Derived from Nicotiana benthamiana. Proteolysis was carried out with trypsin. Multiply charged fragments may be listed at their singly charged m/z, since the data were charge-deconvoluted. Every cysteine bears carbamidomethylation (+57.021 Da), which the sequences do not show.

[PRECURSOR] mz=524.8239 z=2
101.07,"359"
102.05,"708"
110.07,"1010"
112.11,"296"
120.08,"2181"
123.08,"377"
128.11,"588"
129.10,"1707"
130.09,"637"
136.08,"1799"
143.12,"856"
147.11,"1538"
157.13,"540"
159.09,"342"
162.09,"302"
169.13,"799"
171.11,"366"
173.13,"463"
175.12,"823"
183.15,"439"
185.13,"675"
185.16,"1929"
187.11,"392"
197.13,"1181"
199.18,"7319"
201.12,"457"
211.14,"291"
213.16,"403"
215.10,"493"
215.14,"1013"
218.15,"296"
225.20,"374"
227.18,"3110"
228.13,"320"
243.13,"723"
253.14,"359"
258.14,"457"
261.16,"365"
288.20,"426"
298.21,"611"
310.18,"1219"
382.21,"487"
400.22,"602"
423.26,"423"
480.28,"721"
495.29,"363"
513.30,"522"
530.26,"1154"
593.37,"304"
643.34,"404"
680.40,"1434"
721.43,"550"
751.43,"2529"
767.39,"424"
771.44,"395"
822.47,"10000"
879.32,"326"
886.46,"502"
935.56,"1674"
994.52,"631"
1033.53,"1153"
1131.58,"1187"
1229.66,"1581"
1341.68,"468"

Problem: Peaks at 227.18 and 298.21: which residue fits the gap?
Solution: Gap 71.03: alanine (A), residue mass 71.04.

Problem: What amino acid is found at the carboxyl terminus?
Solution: Lysine [K].

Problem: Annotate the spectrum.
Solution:
y1 +K: 147.11
y2 +Y: 310.18
y3 +I: 423.26
y4 +G: 480.28
y5 +L: 593.37
y6 +S: 680.40
y7 +A: 751.43
y8 +A: 822.47
y9 +L: 935.56
b2 +LL: 227.18
b3 +A: 298.21
y1-H2O: 129.10
y1-NH3: 130.09
a2: 199.18
int(LG-CO): 143.12
int(LA-CO): 157.13
int(LG): 171.11
int(SL-CO): 173.13
int(LA): 185.13
int(SL): 201.12
int(SLG): 258.14
imm. Y: 136.08

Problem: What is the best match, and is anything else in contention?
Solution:
1) LLAASLGIYK, confident, 99%